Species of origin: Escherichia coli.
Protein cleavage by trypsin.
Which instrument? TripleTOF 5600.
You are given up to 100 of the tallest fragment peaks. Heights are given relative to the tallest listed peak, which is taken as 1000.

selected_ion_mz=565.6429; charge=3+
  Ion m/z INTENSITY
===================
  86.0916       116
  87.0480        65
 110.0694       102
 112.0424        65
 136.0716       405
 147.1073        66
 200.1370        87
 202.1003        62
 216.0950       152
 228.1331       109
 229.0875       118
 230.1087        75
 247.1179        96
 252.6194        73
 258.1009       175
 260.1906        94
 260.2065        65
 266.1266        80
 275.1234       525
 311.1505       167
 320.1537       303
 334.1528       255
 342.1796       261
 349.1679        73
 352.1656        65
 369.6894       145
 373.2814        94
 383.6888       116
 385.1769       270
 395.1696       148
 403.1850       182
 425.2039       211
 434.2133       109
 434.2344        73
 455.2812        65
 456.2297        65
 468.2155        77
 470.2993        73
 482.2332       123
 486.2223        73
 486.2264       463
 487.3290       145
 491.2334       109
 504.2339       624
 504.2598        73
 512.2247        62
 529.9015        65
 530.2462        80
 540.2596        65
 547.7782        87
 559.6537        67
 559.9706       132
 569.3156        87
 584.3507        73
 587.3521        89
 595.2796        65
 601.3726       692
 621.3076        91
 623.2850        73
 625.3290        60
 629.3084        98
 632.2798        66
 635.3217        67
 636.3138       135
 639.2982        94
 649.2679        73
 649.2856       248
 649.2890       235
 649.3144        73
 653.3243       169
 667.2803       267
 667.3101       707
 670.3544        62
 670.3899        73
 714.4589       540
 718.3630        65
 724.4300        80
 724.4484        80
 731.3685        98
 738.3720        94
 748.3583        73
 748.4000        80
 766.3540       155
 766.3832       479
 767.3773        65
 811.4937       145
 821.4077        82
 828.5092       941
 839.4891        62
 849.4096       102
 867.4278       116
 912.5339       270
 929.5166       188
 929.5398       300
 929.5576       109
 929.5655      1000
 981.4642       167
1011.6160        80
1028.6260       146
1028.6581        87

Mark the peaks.
373.28 (y3 +LIK) | 487.33 (y4 +N) | 601.37 (y5 +N) | 714.46 (y6 +L) | 828.51 (y7 +N) | 929.54 (y8 +T) | 1028.63 (y9 +V) | 275.12 (b2 +HH) | 403.19 (b3 +Q) | 202.10 (b3 2+) | 504.23 (b4 +T) | 252.62 (b4 2+) | 667.31 (b5 +Y) | 334.15 (b5 2+) | 766.35 (b6 +V) | 383.69 (b6 2+) | 867.43 (b7 +T) | 434.21 (b7 2+) | 981.46 (b8 +N) | 491.23 (b8 2+) | 547.78 (b9 2+ +L) | 718.36 (b12 2+ +NNL) | 470.30 (y4-NH3) | 584.35 (y5-NH3) | 912.53 (y8-NH3) | 385.18 (b3-H2O) | 486.22 (b4-H2O) | 649.29 (b5-H2O) | 748.36 (b6-H2O) | 849.41 (b7-H2O) | 425.20 (b7-H2O 2+) | 482.23 (b8-H2O 2+) | 766.38 (b13-NH3 2+) | 738.37 (a6) | 559.97 (p-NH3 3+) | 266.13 (internal HQ) | 342.18 (internal NLN) | 110.07 (imm H)

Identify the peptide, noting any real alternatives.
HHQTYVTNLNNLIK
How sure: near certain, 99%

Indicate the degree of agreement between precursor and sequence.
Expected m/z 565.6373; deviation +9.9 ppm.

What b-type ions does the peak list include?
b2, b3, b4, b5, b6, b7, b8, b9 and b12.